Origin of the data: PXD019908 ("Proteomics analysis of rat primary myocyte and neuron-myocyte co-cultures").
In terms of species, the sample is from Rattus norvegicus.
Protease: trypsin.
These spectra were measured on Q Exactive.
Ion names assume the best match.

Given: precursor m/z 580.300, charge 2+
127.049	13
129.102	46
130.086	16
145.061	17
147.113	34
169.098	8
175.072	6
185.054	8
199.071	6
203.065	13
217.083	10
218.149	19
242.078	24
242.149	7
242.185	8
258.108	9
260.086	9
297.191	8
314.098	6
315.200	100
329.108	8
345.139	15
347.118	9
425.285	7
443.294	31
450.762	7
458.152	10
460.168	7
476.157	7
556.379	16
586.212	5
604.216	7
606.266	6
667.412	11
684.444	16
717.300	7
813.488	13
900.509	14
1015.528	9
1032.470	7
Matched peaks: y1 (147.113) | y2 (218.149) | y3 (315.200) | y4 (443.294) | y5 (556.379) | y6 (684.444) | y7 (813.488) | y8 (900.509) | y8^2 (450.762) | y9 (1015.528) | b2 (145.061) | b3 (260.086) | b4 (347.118) | b5 (476.157) | b6 (604.216) | b7 (717.300) | y1-H2O (129.102) | y1-NH3 (130.086) | y3-H2O (297.191) | y4-H2O (425.285) | y6-NH3 (667.412) | b2-H2O (127.049) | b3-H2O (242.078) | b4-H2O (329.108) | b5-H2O (458.152) | b6-H2O (586.212) | int PA (169.098) | int SD-CO (175.072) | int SD-H2O (185.054) | int SE-H2O (199.071) | int SD (203.065) | int SE (217.083) | int QL (242.149) | int LK (242.185) | int EQ (258.108) | int SEQ (345.139) | int DSEQ (460.168)
Peptide candidates:
  GSDSEQLKPAK | 0.99
Formula: C48H82N14O19
Bonds covered: 9 of 10
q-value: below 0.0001
Protein match: Electron transfer flavoprotein-ubiquinone oxidoreductase, mitochondrial (Etfdh, Q6UPE1)
Residues: 489-499
Stretches of unproven order: G1-S2